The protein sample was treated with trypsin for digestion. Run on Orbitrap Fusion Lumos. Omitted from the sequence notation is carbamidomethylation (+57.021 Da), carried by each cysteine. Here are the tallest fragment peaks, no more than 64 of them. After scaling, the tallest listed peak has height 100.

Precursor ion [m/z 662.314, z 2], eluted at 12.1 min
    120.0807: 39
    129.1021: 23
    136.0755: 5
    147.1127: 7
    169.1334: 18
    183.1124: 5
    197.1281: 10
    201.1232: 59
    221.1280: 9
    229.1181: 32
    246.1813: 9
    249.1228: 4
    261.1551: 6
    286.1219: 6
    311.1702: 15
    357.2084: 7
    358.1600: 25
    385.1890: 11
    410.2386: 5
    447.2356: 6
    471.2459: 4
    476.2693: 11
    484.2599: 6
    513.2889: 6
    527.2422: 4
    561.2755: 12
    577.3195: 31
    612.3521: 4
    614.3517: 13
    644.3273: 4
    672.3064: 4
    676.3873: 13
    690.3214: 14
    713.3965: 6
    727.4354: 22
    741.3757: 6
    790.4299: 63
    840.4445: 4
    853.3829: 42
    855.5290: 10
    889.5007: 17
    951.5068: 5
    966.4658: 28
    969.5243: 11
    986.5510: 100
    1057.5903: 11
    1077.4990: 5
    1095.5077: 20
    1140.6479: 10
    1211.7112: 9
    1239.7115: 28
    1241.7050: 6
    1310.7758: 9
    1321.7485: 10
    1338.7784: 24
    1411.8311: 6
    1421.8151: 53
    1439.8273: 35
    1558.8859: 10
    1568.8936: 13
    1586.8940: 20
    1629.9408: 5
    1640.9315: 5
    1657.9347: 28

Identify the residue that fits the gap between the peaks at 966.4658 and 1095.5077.
The peaks are 129.0419 apart, matching glutamate (E) with residue mass 129.0426.

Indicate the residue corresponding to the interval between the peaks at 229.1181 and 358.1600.
Gap of 129.0419 observed, consistent with residue mass 129.0426 for glutamate (E).

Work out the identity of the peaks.
y(1) +K at 147.1127, y(2) +N at 261.1551, y(3) +W at 447.2356, y(4) +N at 561.2755, y(5) +E at 690.3214, y(6) +Y at 853.3829, y(7) +L at 966.4658, y(8) +E at 1095.5077, b(2) +DL at 229.1181, b(3) +E at 358.1600, b(4) +L at 471.2459, y(1)-H2O at 129.1021, y(5)-H2O at 672.3064, y(8)-H2O at 1077.4990, a(2) at 201.1232, imm. Y at 136.0755

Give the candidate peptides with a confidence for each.
#1 DLELYENWNK	0.99

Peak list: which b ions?
b2, b3 and b4.